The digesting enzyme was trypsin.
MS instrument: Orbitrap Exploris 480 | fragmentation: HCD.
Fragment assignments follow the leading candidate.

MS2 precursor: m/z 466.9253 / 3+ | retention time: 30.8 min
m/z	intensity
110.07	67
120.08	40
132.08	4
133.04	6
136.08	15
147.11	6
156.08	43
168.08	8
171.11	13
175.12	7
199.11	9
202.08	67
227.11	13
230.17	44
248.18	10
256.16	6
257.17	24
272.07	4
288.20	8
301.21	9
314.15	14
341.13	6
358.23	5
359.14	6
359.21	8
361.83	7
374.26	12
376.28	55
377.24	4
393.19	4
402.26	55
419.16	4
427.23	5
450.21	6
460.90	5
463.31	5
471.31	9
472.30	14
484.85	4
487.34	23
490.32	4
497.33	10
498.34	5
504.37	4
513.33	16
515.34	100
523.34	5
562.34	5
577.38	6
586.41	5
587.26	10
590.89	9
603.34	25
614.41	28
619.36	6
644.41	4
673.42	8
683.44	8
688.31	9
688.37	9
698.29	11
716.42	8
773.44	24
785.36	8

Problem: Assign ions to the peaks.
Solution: 515.34 b3, 110.07 immonium H, 402.26 b2, 230.17 cleaved tag, 156.08 y1, 614.41 b4, 487.34 a3, 314.15 y3, 171.11 PT-CO internal, 227.11 y2, 374.26 a2, 497.33 b3-H2O, 587.26 y5, 688.31 y6, 301.21 b1, 199.11 PT internal, 785.36 y7, 133.04 immonium C(cam), 359.14 PTC[Carbamidomethyl] internal, 341.13 PTC[Carbamidomethyl]-H2O internal, 427.23 y4, 586.41 a4, 393.19 y7 2+

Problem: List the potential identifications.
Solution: [TMT6plex]-ATLVPTC[Carbamidomethyl]LSAH (confidence 99%)

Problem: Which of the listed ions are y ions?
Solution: y1, y2, y3, y4, y5, y6 and y7.

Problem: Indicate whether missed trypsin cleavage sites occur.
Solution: Zero missed sites.

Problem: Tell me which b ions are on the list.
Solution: b1, b2, b3 and b4.

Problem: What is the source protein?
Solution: Imidazolonepropionase (EG352_12480, A0AAD1DV68, Chryseobacterium indologenes), residues 172 to 182 (shared; other genes: 4).